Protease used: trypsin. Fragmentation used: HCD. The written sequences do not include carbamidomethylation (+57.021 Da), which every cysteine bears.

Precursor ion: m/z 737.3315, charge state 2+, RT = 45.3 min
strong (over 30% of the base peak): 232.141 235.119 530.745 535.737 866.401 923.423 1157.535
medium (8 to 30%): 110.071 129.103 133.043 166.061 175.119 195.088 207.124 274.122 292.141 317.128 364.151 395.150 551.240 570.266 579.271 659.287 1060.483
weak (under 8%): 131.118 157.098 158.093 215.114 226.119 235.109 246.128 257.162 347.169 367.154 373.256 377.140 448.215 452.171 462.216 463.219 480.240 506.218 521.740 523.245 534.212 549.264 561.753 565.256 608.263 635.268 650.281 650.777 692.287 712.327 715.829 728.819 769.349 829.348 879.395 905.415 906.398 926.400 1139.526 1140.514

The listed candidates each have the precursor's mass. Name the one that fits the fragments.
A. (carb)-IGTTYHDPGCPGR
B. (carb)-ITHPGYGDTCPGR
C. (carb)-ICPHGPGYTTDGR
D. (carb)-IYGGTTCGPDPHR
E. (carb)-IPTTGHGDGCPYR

It is C, (carb)-ICPHGPGYTTDGR. Count the b and y ions that match: 6 for A, 6 for B, 20 for C, 4 for D and 5 for E.

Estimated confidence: almost certain, 99%
Interpreted peaks:
* 110.071 = immonium H
* 129.103 = a1
* 133.043 = immonium C(cam)
* 157.098 = b1
* 158.093 = y1-NH3
* 175.119 = y1
* 195.088 = int. HG
* 207.124 = int. PH-CO
* 215.114 = y2-NH3
* 232.141 = y2
* 235.119 = int. PH
* 292.141 = int. PHG
* 317.128 = b2
* 347.169 = y3
* 395.150 = int. CPH
* 448.215 = y4
* 452.171 = int. CPHG
* 462.216 = y9++
* 521.740 = y10-H2O++
* 523.245 = a4
* 530.745 = y10++
* 549.264 = y5
* 551.240 = b4
* 570.266 = y11-H2O++
* 579.271 = y11++
* 608.263 = b5
* 635.268 = int. PGYTTD
* 650.281 = b12++
* 650.777 = y12-NH3++
* 659.287 = y12++
* 712.327 = y6
* 728.819 = precursor-NH3++
* 769.349 = y7
* 866.401 = y8
* 905.415 = y9-H2O
* 906.398 = y9-NH3
* 923.423 = y9
* 1060.483 = y10
* 1139.526 = y11-H2O
* 1140.514 = y11-NH3
* 1157.535 = y11